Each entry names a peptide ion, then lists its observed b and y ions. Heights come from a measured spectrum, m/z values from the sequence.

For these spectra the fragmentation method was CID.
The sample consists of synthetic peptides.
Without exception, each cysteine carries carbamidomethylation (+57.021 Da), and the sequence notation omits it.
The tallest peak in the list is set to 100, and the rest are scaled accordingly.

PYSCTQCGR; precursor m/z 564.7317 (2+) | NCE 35
175.1190 2 y1
232.1404 3 y2
260.6185 2 y4(2+)
261.1234 19 b2
311.1423 1 y5(2+)
348.1554 14 b3
391.1576 4 y6(2+)
392.1711 15 y3
434.6736 4 y7(2+)
508.1860 10 b4
516.2053 34 y8(2+)
520.2296 22 y4
609.2337 1 b5
621.2773 33 y5
737.2923 5 b6
781.3080 32 y6
868.3400 100 y7
897.3229 1 b7
954.3444 1 b8
1031.4033 20 y8

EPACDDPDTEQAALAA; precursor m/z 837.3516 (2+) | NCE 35
274.1761 8 y3
298.1397 24 b3
345.2133 6 y4
416.2504 6 y5
458.1704 4 b4
544.3090 14 y6
573.1973 11 b5
673.3515 13 y7
688.2243 49 b6
774.3992 52 y8
785.2770 25 b7
900.3040 18 b8
986.4789 15 y10
1001.3517 11 b9
1101.5059 5 y11
1130.3943 30 b10
1216.5328 4 y12
1258.4529 25 b11
1329.4900 34 b12
1376.5635 2 y13
1400.5271 100 b13
1513.6111 8 b14

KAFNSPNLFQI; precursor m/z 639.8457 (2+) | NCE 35
200.1394 1 b2
260.1605 18 y2
323.1714 1 b6(2+)
347.2078 2 b3
380.1928 1 b7(2+)
407.2289 20 y3
436.7349 4 b8(2+)
461.2507 6 b4
510.2691 17 b9(2+)
520.3130 3 y4
548.2827 21 b5
574.2984 100 b10(2+)
645.3355 1 b6
731.4086 14 y6
759.3784 6 b7
818.4407 9 y7
872.4625 53 b8
932.4836 4 y8
1019.5309 68 b9
1079.5520 2 y9
1147.5895 5 b10
1150.5891 1 y10

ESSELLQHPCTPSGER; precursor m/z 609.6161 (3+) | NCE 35
175.1190 1 y1
181.0951 1 y3(2+)
217.0819 3 b2
273.1375 2 y5(2+)
304.1139 1 b3
304.1616 1 y2
323.6614 1 y6(2+)
361.1830 1 y3
403.6767 1 y7(2+)
433.1565 1 b4
448.2150 1 y4
452.2031 11 y8(2+)
520.7325 34 y9(2+)
545.2678 7 y5
546.2406 4 b5
584.7618 54 y10(2+)
641.3038 100 y11(2+)
641.7902 74 b11(2+)
646.3155 1 y6
659.3246 1 b6
690.3167 1 b12(2+)
697.8459 32 y12(2+)
733.8326 1 b13(2+)
762.3434 8 b14(2+)
762.3672 8 y13(2+)
787.3832 1 b7
805.8832 14 y14(2+)
806.3461 14 y7
826.8647 1 b15(2+)
903.3989 2 y8
924.4421 1 b8
1021.4949 1 b9
1040.4578 1 y9
1282.5732 1 b11

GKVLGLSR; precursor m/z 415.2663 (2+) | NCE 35
175.1190 2 y1
186.1237 41 b2
228.1525 1 b5(2+)
262.1510 6 y2
273.1739 1 y5(2+)
285.1921 26 b3
322.7081 1 y6(2+)
328.2105 1 b7(2+)
375.2350 7 y3
386.7556 3 y7(2+)
398.2762 37 b4
432.2565 71 y4
455.2976 3 b5
545.3406 94 y5
568.3817 4 b6
644.4090 100 y6
655.4138 2 b7